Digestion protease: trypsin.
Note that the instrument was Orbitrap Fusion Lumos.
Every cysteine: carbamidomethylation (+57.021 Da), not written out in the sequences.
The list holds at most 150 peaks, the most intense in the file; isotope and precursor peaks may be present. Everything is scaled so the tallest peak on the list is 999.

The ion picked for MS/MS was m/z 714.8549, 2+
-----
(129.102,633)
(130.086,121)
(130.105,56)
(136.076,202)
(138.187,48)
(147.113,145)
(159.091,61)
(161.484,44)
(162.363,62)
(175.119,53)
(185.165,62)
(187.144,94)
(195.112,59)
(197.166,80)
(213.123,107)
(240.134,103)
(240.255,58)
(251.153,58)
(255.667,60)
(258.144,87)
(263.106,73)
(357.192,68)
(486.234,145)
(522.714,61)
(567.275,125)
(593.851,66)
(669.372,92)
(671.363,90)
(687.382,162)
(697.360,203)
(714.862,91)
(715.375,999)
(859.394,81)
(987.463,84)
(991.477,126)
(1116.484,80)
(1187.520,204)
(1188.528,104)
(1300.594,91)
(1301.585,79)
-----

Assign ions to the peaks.
y1 +K = 147.113 | y4 +EYQ = 567.275 | y6 +YE = 859.394 | y8 +EQ = 1116.484 | y9 +A = 1187.520 | y10 +L = 1300.594 | b8 = 991.477 | y1-H2O = 129.102 | y1-NH3 = 130.086 | y2-NH3 = 258.144 | immonium Y = 136.076 | y1-H2O isotope = 130.105 | y9 isotope = 1188.528

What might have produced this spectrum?
KLAEQYEEYQK
Confidence: very strong, 99%
Close rivals: none

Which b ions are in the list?
b8.

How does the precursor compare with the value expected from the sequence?
+1.4 ppm, based on a calculated m/z of 714.8539.

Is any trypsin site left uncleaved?
It contains 1, located after K1.

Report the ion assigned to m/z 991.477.
The peak at m/z 991.477 belongs to b8, i.e. the first 8 residues (KLAEQYEE), charge 1+.